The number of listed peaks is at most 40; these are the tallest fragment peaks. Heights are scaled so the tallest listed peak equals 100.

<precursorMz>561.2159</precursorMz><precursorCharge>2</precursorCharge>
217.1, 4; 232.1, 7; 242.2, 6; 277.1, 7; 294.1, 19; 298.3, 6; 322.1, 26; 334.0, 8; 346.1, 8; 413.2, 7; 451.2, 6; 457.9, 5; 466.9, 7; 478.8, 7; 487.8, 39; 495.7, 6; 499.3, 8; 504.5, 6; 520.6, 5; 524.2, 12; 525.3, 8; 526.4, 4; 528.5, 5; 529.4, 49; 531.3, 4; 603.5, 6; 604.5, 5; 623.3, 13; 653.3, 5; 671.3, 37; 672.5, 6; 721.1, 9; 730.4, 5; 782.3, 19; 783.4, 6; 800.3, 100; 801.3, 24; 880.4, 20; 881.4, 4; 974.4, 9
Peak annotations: 294.1: a2, 298.3: y3, 322.1: b2, 413.2: y4, 451.2: b3, 487.8: y8 2+, 524.2: y5-H2O, 653.3: y6-H2O, 671.3: y6, 672.5: y6 iso1, 782.3: y7-H2O, 783.4: y7-H2O iso1, 800.3: y7, 801.3: y7 iso1, 974.4: y8
Call: FC[Propionamide]EEEDAAH
Confidence: 0.90
Could also be: none
Mods: propionamide on C2; Theoretical neutral mass: 1120.4131 Da; Precursor mass error: +3.7 ppm; Share of listed intensity explained: 59%; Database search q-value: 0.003; Neutral mass: 1120.417 Da

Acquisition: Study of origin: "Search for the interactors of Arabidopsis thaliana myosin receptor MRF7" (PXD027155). Sampled organism(s): Arabidopsis thaliana. Recorded for this sample: strain: Col-0; material: whole seedlings; genotype: overexpression of GFP-MRF7; treatment: GFP-Trap pull-down; time: 2 weeks; medium: half-strength MS agar; extract: GFP-Trap co-immunoprecipitate, in-gel trypsin digest. The digestion used trypsin. Which instrument and fragmentation? LTQ Orbitrap Velos and CID. The fragment scans are low resolution (about ±0.5 m/z).